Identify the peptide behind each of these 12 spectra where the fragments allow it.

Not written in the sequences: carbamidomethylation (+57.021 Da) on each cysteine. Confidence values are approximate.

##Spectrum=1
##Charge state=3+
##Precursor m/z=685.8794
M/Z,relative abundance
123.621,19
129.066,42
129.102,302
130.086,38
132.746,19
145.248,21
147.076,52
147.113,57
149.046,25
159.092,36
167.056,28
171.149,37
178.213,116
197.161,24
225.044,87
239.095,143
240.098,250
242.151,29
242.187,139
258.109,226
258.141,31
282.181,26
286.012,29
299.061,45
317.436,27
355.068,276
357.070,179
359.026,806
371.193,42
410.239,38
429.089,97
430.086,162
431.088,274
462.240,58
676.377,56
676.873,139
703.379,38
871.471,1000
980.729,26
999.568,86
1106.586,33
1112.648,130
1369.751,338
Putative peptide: none found

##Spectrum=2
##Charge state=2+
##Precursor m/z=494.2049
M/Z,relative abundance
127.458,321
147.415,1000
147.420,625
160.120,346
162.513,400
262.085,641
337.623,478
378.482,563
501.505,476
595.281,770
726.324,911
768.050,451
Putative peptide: unknown

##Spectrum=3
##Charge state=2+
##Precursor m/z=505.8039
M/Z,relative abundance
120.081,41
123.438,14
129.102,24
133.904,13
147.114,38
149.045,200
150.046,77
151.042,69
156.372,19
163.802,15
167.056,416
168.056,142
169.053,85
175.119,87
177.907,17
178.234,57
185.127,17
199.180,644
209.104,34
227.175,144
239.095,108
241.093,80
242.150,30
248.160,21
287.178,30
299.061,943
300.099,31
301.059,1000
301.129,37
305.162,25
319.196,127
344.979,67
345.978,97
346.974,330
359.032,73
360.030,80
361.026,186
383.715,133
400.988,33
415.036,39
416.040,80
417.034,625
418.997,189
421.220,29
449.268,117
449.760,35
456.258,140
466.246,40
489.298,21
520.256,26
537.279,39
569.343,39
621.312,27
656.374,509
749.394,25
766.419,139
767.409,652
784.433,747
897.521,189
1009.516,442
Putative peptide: LLQSLHATK
Reliability: 0.99
Matched intensity: 38%
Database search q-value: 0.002
Assigned peaks: 147.114 y1 +K, 248.160 y2 +T, 319.196 y3 +A, 456.258 y4 +H, 569.343 y5 +L, 656.374 y6 +S, 784.433 y7 +Q, 897.521 y8 +L, 449.268 y8^2+, 227.175 b2 +LL, 129.102 y1-18, 766.419 y7-18, 767.409 y7-17, 383.715 y7-18^2+, 199.180 a2, 466.246 internal QSLH

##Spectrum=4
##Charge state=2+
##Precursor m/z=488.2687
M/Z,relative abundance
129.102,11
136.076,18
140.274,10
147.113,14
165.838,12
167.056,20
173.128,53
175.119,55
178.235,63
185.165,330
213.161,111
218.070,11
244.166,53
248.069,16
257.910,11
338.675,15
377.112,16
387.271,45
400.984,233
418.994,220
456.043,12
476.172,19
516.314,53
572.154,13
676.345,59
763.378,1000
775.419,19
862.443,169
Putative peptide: IVSCEVIR
Reliability: 0.98
Matched intensity: 70%
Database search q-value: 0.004
Assigned peaks: 175.119 y1 +R, 387.271 y3 +VI, 516.314 y4 +E, 676.345 y5 +C, 338.675 y5^2+, 763.378 y6 +S, 862.443 y7 +V, 213.161 b2 +IV, 185.165 a2, 248.069 internal SC, 377.112 internal SCE

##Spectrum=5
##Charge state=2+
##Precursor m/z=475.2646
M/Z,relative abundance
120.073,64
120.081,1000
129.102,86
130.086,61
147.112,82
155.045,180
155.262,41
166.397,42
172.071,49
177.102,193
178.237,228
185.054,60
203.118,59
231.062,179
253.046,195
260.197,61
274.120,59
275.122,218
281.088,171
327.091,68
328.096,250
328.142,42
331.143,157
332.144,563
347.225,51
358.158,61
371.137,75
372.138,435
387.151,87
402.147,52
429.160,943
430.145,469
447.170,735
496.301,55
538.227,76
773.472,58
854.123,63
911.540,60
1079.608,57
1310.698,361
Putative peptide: none found

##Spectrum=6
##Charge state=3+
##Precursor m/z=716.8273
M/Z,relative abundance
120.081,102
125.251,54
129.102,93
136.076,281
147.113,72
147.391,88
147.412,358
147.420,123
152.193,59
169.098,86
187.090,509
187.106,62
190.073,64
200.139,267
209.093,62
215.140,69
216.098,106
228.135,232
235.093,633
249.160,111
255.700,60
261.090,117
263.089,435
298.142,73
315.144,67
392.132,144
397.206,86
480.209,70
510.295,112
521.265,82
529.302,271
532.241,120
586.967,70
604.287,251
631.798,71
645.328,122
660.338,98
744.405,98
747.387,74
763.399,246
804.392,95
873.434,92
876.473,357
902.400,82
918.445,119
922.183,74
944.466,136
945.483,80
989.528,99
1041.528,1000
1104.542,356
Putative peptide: none found

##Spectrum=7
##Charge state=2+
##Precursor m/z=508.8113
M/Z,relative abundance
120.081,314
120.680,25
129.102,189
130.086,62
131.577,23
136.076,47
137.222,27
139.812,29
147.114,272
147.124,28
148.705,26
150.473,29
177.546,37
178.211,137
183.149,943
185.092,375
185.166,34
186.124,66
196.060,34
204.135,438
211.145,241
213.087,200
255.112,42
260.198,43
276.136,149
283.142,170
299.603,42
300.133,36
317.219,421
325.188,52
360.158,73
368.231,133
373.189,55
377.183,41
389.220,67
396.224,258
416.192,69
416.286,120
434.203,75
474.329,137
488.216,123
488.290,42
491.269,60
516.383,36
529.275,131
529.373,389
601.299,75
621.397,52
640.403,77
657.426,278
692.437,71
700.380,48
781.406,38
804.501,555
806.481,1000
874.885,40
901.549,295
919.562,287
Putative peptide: no reliable match

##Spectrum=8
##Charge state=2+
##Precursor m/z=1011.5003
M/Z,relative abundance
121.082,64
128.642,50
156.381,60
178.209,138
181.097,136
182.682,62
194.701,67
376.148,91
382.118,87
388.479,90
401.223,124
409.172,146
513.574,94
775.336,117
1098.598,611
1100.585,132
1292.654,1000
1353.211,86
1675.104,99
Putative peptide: none found

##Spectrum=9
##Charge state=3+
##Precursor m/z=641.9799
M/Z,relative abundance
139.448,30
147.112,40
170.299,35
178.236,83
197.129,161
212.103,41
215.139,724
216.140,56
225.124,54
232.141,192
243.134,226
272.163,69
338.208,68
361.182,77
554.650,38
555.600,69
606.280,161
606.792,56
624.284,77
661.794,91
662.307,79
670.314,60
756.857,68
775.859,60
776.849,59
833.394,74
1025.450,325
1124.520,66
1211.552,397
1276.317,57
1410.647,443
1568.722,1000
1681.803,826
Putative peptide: unassigned

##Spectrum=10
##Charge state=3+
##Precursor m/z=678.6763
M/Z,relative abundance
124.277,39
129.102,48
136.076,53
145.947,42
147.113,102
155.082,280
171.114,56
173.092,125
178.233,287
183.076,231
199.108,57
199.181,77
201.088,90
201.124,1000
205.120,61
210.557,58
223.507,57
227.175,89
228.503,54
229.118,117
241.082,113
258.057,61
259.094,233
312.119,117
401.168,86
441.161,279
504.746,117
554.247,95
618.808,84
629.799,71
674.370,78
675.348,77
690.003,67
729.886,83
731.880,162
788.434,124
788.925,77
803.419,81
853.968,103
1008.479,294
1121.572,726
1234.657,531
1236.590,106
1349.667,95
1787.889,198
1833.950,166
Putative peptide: unknown

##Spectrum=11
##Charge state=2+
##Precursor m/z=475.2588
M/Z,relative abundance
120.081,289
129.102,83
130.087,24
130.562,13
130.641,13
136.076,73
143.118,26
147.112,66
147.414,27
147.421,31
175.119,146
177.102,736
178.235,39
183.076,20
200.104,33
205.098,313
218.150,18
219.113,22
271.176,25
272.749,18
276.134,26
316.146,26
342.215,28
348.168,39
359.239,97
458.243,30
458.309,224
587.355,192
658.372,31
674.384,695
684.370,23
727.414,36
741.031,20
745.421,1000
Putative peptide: GFASEVALR
Reliability: 0.95
Matched intensity: 85%
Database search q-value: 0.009
Assigned peaks: 175.119 y1 +R, 359.239 y3 +AL, 458.309 y4 +V, 587.355 y5 +E, 674.384 y6 +S, 745.421 y7 +A, 205.098 b2 +GF, 276.134 b3 +A, 271.176 y2-17, 342.215 y3-17, 727.414 y7-18, 177.102 a2, 219.113 internal FA, 120.081 imm. F

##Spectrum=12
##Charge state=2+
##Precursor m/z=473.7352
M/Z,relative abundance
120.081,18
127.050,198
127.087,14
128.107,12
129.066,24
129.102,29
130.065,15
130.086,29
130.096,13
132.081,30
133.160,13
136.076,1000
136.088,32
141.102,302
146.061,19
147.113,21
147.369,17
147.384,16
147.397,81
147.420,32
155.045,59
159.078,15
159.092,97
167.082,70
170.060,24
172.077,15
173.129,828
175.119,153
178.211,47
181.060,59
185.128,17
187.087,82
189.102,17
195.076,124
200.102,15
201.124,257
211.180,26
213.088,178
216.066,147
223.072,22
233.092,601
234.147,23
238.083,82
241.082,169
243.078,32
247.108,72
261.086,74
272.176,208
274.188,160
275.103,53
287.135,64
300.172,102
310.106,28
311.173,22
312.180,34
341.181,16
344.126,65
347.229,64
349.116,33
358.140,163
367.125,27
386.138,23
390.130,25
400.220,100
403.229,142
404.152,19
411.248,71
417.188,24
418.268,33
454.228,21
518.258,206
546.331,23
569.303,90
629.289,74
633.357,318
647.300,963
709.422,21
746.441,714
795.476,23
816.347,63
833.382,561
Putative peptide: LWEDEVR
Reliability: 0.98
Matched intensity: 28%
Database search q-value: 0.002
Assigned peaks: 175.119 y1 +R, 274.188 y2 +V, 403.229 y3 +E, 518.258 y4 +D, 647.300 y5 +E, 833.382 y6 +W, 300.172 b2 +LW, 629.289 y5-18, 816.347 y6-17, 272.176 a2, 159.092 imm. W

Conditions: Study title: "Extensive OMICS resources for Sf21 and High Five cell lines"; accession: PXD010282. The study's record names Spodoptera frugiperda and Trichoplusia ni. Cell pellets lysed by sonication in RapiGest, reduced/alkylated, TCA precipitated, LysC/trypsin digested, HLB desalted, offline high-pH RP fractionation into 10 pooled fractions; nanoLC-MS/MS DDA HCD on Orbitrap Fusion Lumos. Proteins were subjected to digestion with trypsin. These are deconvoluted peaks, so an ion of higher charge, the precursor included, can appear at its 1+ m/z.